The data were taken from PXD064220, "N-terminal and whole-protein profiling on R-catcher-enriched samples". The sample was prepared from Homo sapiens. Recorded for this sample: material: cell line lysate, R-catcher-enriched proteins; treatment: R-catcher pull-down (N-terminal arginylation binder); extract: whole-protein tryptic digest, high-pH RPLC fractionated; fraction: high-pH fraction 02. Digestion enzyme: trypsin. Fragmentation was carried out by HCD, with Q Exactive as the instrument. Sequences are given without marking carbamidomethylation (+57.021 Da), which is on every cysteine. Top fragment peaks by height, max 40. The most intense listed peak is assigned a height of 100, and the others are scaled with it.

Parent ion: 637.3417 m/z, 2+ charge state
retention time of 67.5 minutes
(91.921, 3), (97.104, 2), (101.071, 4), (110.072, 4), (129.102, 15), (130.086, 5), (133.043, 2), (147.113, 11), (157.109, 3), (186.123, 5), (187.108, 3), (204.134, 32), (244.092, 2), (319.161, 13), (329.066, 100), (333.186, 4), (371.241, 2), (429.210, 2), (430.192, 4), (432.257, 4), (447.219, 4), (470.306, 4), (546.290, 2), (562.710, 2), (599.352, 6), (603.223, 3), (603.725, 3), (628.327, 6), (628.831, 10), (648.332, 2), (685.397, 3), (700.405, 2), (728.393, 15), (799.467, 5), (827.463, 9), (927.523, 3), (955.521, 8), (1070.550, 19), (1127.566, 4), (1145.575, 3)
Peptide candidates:
1) RTIVEEVQDGK (almost certain, 99%)
Modified residues: none | Elemental formula: C53H92N16O20 | Theoretical neutral mass: 1272.6674 Da | Explained intensity: 57% | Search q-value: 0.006 | Species: Homo sapiens | Observed mass: 1272.669 Da
Fragment ions: 147.113 = y_1, 204.134 = y_2, 319.161 = y_3, 447.219 = y_4, 546.290 = y_5, 371.241 = b_3, 470.306 = b_4, 599.352 = b_5, 728.393 = b_6, 827.463 = b_7, 955.521 = b_8, 1070.550 = b_9, 1127.566 = b_10, 129.102 = y_1-18, 130.086 = y_1-17, 186.123 = y_2-18, 187.108 = y_2-17, 429.210 = y_4-18, 430.192 = y_4-17, 700.405 = a_6, 799.467 = a_7, 927.523 = a_8, 628.831 = prec-17^2+, 244.092 = internal QD, 101.071 = immonium Q